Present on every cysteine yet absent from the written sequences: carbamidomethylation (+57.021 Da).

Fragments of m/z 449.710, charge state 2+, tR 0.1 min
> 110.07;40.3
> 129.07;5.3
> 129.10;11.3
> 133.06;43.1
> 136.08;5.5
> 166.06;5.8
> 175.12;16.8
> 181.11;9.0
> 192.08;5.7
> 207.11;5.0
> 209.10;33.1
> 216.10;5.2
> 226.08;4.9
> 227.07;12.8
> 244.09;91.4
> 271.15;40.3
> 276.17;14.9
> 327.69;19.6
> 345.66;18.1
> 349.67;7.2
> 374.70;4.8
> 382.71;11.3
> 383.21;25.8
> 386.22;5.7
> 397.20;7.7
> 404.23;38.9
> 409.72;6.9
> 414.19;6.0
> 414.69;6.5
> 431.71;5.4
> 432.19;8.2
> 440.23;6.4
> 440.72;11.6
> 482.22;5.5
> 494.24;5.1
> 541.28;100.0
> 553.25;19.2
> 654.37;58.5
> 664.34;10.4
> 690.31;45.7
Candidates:
1. AHHAFCR - 98%
Monoisotopic mass: 897.4028 Da | Species: Scophthalmus maximus | Neutral mass: 897.405 Da | Order not shown by the fragments: A4-C6
Fragment annotation:
- y5, 690.31
- immonium H, 110.07
- b2, 209.10
- y4, 553.25
- y5^2, 345.66
- y1, 175.12
- a2, 181.11
- y6^2, 414.19
Probably mixed in: DQIHQTR [z=2] - b2 244.09, y2 276.17, y3 404.23, b4 494.24, y4 541.28, y5 654.37

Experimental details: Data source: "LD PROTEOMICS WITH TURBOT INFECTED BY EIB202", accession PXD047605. In terms of species, the sample is from Scophthalmus maximus. Conditions of this sample: material: liver lipid droplets; time: 48 hours post-injection; treatment: PBS injection (control). Digestion: trypsin. How were the spectra acquired? On Q Exactive HF, using HCD.